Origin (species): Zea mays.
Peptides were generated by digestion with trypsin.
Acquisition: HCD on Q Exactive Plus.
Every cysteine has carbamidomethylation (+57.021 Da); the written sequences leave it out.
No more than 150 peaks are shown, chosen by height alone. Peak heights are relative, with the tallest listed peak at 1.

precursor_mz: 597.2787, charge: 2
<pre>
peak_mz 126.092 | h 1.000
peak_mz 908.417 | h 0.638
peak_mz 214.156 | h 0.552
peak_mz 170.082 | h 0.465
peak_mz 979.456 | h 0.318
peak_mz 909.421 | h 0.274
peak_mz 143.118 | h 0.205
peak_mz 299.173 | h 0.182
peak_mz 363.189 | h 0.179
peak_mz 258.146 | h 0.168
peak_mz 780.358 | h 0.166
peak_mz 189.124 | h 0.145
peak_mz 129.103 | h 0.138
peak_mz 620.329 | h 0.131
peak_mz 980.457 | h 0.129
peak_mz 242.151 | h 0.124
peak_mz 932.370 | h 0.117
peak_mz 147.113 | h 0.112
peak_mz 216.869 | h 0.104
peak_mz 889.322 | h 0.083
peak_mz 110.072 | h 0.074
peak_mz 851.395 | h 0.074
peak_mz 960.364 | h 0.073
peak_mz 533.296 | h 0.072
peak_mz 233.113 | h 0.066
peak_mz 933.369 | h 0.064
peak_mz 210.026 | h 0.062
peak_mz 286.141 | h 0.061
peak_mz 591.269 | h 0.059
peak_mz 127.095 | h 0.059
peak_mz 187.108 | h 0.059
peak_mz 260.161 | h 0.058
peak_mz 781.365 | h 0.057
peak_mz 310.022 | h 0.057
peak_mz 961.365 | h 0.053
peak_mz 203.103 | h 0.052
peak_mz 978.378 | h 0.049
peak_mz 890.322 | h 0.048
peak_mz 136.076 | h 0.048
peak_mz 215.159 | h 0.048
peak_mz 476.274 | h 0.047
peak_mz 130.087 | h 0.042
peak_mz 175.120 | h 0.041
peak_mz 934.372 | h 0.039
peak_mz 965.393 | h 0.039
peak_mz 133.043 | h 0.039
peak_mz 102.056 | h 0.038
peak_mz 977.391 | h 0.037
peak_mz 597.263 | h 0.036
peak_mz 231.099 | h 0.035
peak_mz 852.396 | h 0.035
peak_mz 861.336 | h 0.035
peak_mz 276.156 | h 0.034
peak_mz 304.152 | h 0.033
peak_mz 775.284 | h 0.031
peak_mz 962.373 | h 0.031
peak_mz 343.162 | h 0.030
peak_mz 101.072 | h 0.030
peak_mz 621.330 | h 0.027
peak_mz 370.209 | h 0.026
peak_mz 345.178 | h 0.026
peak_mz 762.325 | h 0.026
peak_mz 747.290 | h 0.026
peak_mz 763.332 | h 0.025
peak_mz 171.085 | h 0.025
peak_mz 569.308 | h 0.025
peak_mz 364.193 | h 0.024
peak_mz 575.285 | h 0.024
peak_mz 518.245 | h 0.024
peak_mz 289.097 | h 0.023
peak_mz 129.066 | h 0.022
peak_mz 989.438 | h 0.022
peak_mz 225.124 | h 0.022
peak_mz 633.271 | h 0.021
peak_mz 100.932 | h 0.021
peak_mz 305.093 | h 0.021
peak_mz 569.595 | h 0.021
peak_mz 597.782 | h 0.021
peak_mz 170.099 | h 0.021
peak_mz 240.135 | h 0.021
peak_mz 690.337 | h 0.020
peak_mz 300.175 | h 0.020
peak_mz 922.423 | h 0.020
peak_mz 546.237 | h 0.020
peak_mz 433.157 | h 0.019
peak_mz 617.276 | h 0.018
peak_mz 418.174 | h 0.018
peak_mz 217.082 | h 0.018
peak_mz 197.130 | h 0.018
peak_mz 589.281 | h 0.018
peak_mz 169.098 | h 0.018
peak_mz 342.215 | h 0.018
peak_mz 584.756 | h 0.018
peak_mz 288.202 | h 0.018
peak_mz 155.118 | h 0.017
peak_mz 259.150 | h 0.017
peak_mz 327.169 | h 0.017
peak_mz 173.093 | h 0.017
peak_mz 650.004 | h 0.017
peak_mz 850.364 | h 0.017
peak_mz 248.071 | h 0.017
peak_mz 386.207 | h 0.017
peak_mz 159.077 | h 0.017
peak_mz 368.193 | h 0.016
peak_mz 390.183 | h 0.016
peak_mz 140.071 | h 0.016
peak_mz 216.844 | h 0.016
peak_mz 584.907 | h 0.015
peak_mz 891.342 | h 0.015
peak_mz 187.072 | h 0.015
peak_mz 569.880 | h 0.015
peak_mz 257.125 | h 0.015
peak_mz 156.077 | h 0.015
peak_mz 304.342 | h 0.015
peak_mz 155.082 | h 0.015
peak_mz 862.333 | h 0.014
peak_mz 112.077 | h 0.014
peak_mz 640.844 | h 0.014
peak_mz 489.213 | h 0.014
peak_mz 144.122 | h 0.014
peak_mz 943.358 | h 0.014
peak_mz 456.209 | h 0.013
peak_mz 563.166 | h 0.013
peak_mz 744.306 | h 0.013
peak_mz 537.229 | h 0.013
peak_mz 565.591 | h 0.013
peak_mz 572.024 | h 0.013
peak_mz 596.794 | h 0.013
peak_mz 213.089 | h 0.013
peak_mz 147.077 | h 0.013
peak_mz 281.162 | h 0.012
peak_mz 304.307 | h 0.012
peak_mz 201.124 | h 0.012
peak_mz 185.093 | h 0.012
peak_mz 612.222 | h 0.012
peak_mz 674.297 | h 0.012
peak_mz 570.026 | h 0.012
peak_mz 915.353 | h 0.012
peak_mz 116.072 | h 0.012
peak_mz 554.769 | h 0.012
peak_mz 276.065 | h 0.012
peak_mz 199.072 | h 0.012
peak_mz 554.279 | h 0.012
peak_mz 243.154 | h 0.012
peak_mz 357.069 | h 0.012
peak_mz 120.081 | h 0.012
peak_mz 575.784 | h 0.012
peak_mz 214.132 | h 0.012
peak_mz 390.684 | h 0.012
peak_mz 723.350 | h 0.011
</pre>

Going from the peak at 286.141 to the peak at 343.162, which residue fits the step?
It works out to 57.021, which fits glycine (G) (residue mass 57.021).

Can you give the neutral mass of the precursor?
Using (m/z − 1.00728) × 2, the mass is 1192.543 Da.

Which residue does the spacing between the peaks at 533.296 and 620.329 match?
A residue mass of 87.032, that of serine (S), matches the observed gap of 87.033.

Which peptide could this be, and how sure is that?
K(+86.00)AGACSGLSEK
Certainty: secure, 99%
Next best: n/a

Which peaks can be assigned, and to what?
908.417 y9, 979.456 y10, 909.421 y9 iso1, 363.189 y3, 258.146 a2, 780.358 y7, 129.103 y1-H2O, 620.329 y6, 980.457 y10 iso1, 147.113 y1, 851.395 y8, 533.296 y5, 286.141 b2, 187.108 a1, 781.365 y7 iso1, 476.274 y4, 130.087 y1-NH3, 133.043 imm(C(cam)), 102.056 imm(E), 852.396 y8 iso1, 276.156 y2, 343.162 b3, 621.330 y6 iso1, 345.178 y3-H2O, 364.193 y3 iso1, 289.097 int GAC, 305.093 int CSG, 418.174 int CSGL, 259.150 a2 iso1

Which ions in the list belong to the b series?
b2 and b3.